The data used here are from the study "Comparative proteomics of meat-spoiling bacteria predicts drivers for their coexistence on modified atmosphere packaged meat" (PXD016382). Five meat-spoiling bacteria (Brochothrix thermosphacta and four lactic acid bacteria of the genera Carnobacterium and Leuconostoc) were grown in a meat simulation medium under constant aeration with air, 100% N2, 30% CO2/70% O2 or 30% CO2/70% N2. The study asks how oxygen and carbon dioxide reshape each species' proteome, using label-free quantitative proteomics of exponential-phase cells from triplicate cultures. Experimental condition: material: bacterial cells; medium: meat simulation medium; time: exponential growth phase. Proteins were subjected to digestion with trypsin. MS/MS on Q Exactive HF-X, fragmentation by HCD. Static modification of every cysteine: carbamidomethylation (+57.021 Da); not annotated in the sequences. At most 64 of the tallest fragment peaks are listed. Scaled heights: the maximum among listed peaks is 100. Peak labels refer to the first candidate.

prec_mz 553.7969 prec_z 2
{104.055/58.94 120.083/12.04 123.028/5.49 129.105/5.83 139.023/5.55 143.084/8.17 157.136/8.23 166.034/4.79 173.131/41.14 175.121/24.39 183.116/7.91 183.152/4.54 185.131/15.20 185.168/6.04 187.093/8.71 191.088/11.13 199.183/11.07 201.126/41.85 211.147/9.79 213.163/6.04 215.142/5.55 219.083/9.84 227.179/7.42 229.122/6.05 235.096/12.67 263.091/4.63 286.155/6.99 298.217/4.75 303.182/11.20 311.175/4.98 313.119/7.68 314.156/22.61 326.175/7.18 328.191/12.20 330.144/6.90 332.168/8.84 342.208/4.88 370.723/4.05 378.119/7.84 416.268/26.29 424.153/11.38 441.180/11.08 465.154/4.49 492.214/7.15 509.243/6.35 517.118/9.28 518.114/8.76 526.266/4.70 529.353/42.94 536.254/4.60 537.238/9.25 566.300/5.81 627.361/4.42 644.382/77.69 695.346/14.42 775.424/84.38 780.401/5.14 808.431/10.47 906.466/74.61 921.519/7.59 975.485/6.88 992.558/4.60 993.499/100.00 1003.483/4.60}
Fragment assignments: 175.121: y1, 303.182: y2, 416.268: y3, 529.353: y4, 644.382: y5, 775.424: y6, 906.466: y7, 993.499: y8, 201.126: b2, 332.168: b3, 286.155: y2-NH3, 627.361: y5-NH3, 975.485: y8-H2O, 183.116: b2-H2O, 314.156: b3-H2O, 173.131: a2, 191.088: int. SM-CO, 199.183: int. II-CO, 219.083: int. SM, 227.179: int. II, 229.122: int. DI, 235.096: int. MM-CO, 263.091: int. MM, 342.208: int. DII, 378.119: int. MMD, 465.154: int. SMMD, 104.055: imm(M)
Proposed sequence: ISMMDIIQR 0.99
Chemical formula: C46H83N13O14S2
Calculated mass: 1105.5624 Da
Bonds covered: 8 of 8
Observed mass: 1105.579 Da
Residues whose order the peaks leave open: none
Probably mixed in: IALIELYDR, charge 2, m/z 553.33; its peaks: 185.131: b2, 298.217: b3, 566.300: y4, 695.346: y5, 808.431: y6, 921.519: y7, 992.558: y8